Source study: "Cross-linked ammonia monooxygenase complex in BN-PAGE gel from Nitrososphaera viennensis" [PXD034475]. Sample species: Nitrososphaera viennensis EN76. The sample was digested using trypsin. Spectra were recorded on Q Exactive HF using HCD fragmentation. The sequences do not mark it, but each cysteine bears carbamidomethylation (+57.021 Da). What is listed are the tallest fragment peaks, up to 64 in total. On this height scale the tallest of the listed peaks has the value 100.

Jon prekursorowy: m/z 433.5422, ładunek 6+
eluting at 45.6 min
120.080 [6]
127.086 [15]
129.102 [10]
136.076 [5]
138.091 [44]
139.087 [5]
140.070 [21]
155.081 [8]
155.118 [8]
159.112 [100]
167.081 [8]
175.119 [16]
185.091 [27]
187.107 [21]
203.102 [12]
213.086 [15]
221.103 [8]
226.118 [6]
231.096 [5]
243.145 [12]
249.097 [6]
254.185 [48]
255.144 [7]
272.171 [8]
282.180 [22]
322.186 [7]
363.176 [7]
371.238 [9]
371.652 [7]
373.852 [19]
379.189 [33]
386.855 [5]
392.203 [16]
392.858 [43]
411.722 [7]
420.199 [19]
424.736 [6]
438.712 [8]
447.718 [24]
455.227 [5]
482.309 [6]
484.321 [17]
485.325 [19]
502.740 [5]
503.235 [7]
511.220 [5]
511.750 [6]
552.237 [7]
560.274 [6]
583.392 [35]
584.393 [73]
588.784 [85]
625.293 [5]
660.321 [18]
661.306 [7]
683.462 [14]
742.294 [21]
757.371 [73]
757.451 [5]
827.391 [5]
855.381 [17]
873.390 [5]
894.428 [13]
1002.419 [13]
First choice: ETEEDRLM[Oxidation]TLSVGPQHPGSGHFR (prob. 99%)
PTMs: oxidation on M8; Intensity explained: 58%; Protein match: NADH-quinone oxidoreductase subunit D (nuoD, A0A060HPD0); Location: 21-43; Protein's organism: Nitrososphaera viennensis; Precursor neutral mass: 2595.210 Da
Matched peaks: 120.080 (F immonium), 127.086 (internal GP-CO), 155.081 (internal GP), 159.112 (internal SV-CO), 175.119 (y1), 187.107 (internal SV), 203.102 (a2), 213.086 (b2-H2O), 226.118 (internal PQ), 231.096 (b2), 322.186 (y2), 363.176 (internal PQH), 371.652 (b6-H2O^2+), 373.852 (y10^3+), 379.189 (y7^2+), 392.858 (y11^3+), 420.199 (internal GPQH), 438.712 (y8-H2O^2+), 447.718 (y8^2+), 502.740 (y9-H2O^2+), 503.235 (y9-NH3^2+), 511.750 (y9^2+), 552.237 (b9-H2O^2+), 560.274 (y10^2+), 588.784 (y11^2+), 660.321 (y6), 742.294 (b6-H2O), 757.371 (y7), 855.381 (b7-H2O), 873.390 (b7), 894.428 (y8), 1002.419 (b8-H2O)